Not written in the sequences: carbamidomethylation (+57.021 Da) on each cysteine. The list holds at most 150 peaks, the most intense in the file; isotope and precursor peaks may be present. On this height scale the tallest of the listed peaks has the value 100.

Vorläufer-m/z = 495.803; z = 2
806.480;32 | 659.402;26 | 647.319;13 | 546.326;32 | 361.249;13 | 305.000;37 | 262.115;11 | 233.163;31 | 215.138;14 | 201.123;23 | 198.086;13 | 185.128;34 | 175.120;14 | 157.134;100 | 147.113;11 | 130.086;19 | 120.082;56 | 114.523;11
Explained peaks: 147.113: y1, 361.249: y3, 546.326: y5, 659.402: y6, 806.480: y7, 185.128: b2, 130.086: y1-NH3, 157.134: a2, 215.138: int TL, 120.082: F immonium
Top candidate: ALFINATLK
Confidence: very strong
Next best: none close
Molecular formula: C47H79N11O12
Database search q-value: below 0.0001
Measured neutral mass: 989.591 Da

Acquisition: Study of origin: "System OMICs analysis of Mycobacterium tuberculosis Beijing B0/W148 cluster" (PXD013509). Material from Mycobacterium tuberculosis was analysed. Sample details: material: cells; medium: Middlebrook 7H9 with OADC; extract: whole-cell lysate, in-gel trypsin digest. Proteolysis: trypsin. The mass spectrometer used for acquisition was Q Exactive.